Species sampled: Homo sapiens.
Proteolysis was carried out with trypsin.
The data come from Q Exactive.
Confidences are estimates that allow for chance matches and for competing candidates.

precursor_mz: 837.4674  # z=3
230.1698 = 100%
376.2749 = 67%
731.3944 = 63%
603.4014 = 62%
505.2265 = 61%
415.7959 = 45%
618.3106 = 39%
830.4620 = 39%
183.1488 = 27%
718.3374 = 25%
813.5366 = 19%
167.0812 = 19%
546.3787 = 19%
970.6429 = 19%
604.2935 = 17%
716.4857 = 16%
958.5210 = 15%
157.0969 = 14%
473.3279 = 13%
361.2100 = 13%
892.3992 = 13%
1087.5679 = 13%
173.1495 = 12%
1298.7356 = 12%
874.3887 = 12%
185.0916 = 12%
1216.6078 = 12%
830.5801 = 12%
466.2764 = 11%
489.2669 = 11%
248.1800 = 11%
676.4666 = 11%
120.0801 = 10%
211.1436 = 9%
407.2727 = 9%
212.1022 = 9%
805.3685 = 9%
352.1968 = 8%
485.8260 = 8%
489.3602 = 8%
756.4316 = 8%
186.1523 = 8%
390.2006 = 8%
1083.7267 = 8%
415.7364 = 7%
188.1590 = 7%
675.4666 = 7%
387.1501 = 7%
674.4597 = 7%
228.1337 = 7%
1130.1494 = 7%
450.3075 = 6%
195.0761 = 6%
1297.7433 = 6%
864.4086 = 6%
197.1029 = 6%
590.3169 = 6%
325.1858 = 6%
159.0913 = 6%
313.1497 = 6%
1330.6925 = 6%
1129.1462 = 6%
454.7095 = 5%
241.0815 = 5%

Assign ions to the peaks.
m/z 230.1698: whole tag
m/z 376.2749: y1
m/z 387.1501: internal QEE
m/z 390.2006: b1
m/z 415.7959: y3++
m/z 450.3075: y4-H3PO4++
m/z 485.8260: y5-H3PO4++
m/z 505.2265: b2
m/z 590.3169: a3
m/z 618.3106: b3
m/z 731.3944: b4
m/z 830.4620: b5
m/z 830.5801: y3
m/z 958.5210: b6
m/z 970.6429: y5-H3PO4
m/z 1083.7267: y6-H3PO4
m/z 1087.5679: b7
m/z 1216.6078: b8

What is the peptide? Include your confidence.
{"(tmt)-C(cam)DILVQEELLAS(ph)PK(tmt)K(tmt)": "99%"}

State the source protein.
Chromosome alignment-maintaining phosphoprotein 1 (CHAMP1, Q96JM3), residues 592 to 606.

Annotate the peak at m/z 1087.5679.
m/z 1087.5679 = b7; the first 7 residues (CDILVQE), charge 1+.